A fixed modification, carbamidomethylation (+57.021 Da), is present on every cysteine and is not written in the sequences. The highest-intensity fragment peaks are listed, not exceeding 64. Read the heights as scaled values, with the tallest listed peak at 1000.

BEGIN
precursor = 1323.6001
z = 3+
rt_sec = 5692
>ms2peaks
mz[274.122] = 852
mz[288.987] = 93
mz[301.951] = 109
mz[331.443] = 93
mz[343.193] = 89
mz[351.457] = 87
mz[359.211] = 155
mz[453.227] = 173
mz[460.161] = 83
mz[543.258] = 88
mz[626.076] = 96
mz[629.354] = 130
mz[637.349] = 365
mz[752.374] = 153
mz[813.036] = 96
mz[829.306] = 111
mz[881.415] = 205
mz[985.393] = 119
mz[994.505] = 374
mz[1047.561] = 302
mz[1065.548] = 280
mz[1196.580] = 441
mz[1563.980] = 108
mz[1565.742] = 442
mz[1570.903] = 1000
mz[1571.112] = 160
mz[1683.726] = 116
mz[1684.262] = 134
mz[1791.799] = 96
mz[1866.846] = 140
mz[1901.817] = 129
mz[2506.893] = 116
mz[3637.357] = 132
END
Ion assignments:
453.227 y(3) +MFR
637.349 y(5) +LA
752.374 y(6) +D
881.415 y(7) +E
994.505 y(8) +L
1065.548 y(9) +A
1196.580 y(10) +M
1565.742 y(14)
1866.846 y(17) +GED
274.122 b(3) +MAA
1901.817 b(18)
1791.799 y(16)-18
Top candidate: MAAISESNINLCGSHCGVSIGEDGPSQMALEDLAMFR with an M+1 precursor, 0.85
PTMs: only the fixed ones; Backbone bonds with an ion: 11 of 36; Residues the ladder does not order: M1-A3, I4-V18, S19-I20, G21-D23, G24-Q27, L33-A34, M35-R37

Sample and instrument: Sample species: Homo sapiens. The study tests a serum- and albumin-free culture approach for adipose-derived stem cells (ASCs) and uses it to assess how hypoxia changes the ASC proteome. ASCs from three donors were preconditioned for 24 h at 20 % or 1 % oxygen. Conditioned medium was split into a secretome (>30 kDa) and a peptidome (3–30 kDa) fraction, cell lysates gave the proteome, and each was measured in four biological replicates by label-free LC-MS/MS. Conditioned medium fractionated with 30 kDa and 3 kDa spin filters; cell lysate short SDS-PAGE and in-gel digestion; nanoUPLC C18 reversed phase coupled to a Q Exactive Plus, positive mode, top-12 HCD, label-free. Sample conditions: strain: primary adipose-derived stem cells; medium: StemPro E8 serum- and albumin-free medium; time: 24 h preconditioning; method: nanoUPLC C18 reversed phase, Q Exactive Plus, positive mode, label-free. Enzymatic digestion was performed using trypsin. The peptide ions were fragmented by HCD.